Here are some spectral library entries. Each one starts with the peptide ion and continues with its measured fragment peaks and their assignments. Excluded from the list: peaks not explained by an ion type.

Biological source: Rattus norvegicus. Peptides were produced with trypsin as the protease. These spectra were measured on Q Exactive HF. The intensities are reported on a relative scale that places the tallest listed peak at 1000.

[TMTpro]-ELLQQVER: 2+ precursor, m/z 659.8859
1318.764(1000) precursor
1015.614(20) b6
916.542(78) b5
885.515(127) y7
788.483(99) b4
772.431(42) y6
755.405(16) y6-NH3
632.428(21) a3
547.341(157) b2
531.288(20) y4
519.345(18) a2
514.262(13) y4-NH3
434.257(100) b1
406.262(16) a1
403.230(15) y3
386.203(18) y3-NH3
305.214(49) cleaved tag
287.135(22) y2-NH3
175.119(177) y1
158.092(25) y1-NH3
112.087(14) R-NH3 immonium
ID confidence: 0.99

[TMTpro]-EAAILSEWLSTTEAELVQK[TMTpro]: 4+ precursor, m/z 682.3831
1404.769(52) b10
1317.738(105) b9
1204.653(225) b8
1120.655(36) y7
1018.574(601) b7
1000.563(271) b7-H2O
991.616(64) y6
920.574(86) y5
889.531(186) b6
871.520(286) b6-H2O
802.499(402) b5
791.531(175) y4
689.415(1000) b4
678.447(387) y3
661.420(78) y3-NH3
579.378(762) y2
576.331(704) b3
562.351(311) y2-NH3
561.369(60) y2-H2O
505.294(84) b2
451.320(641) y1
434.257(64) b1
314.171(36) internal-AEL
305.214(82) cleaved tag
302.135(44) internal-TEA
231.098(36) internal-TE
217.082(44) internal-SE
201.123(48) internal-LS
201.087(57) internal-EA
183.113(54) internal-LS-H2O
159.092(605) W immonium
ID confidence: 0.99

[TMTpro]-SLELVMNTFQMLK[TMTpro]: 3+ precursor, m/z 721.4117
1449.765(19) b10-H2O
1321.709(27) b9-H2O
1192.656(164) b8
1174.645(204) b8-H2O
1091.609(110) b7
977.566(304) b6
970.571(76) y5
846.525(1000) b5
828.516(27) b5-H2O
823.503(191) y4
820.455(32) y11-H2O++
818.531(55) a5
806.476(144) y4-NH3
805.492(64) y4-H2O
747.457(895) b4
729.447(19) b4-H2O
719.462(57) a4
695.444(347) y3
634.373(420) b3
606.378(23) a3
564.404(460) y2
451.320(500) y1
392.246(45) b1
347.138(54) internal-MNT
345.156(25) internal-VMN
329.128(85) internal-MNT-H2O
305.214(51) cleaved tag
276.134(64) internal-FQ
249.123(33) internal-TF
246.091(50) internal-MN
231.113(21) internal-TF-H2O
221.128(39) internal-TF-CO
216.098(70) internal-NT
198.087(61) internal-NT-H2O
120.081(345) F immonium
ID confidence: 0.99

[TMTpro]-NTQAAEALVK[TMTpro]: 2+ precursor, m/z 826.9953
1652.987(1000) precursor
1234.733(45) y9
1202.669(150) b9
1185.644(11) b9-NH3
1133.684(27) y8
1103.601(213) b8
1086.576(12) b8-NH3
1075.606(31) a8
1005.626(75) y7
990.517(212) b7
973.489(11) b7-NH3
962.523(13) a7
934.589(86) y6
919.480(186) b6
902.455(10) b6-NH3
891.485(19) a6
863.551(68) y5
845.543(15) y5-H2O
817.992(40) precursor-H2O++
790.437(124) b5
762.443(13) a5
734.509(104) y4
719.401(125) b4
691.406(20) a4
663.472(85) y3
648.363(107) b3
620.368(20) a3
550.388(111) y2
520.305(52) b2
492.310(13) a2
451.320(214) y1
419.257(83) b1
391.263(11) a1
305.214(51) cleaved tag
ID confidence: 0.99

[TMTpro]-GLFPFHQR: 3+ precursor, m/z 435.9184
831.425(43) y6
684.357(699) y5
667.331(69) y5-NH3
622.388(284) b3
594.393(110) a3
587.304(357) y4
570.279(31) y4-NH3
510.247(22) internal-PFHQ
475.320(686) b2
447.325(245) a2
440.236(276) y3
423.210(67) y3-NH3
382.187(43) internal-PFH
362.236(413) b1
334.241(15) a1
305.214(191) cleaved tag
303.177(80) y2
286.151(38) y2-NH3
285.135(53) internal-FH
266.125(38) internal-HQ
245.128(13) internal-FP
220.622(70) y3++
217.133(78) internal-FP-CO
175.119(157) y1
158.092(16) y1-NH3
120.081(1000) F immonium
110.071(250) H immonium
ID confidence: 0.99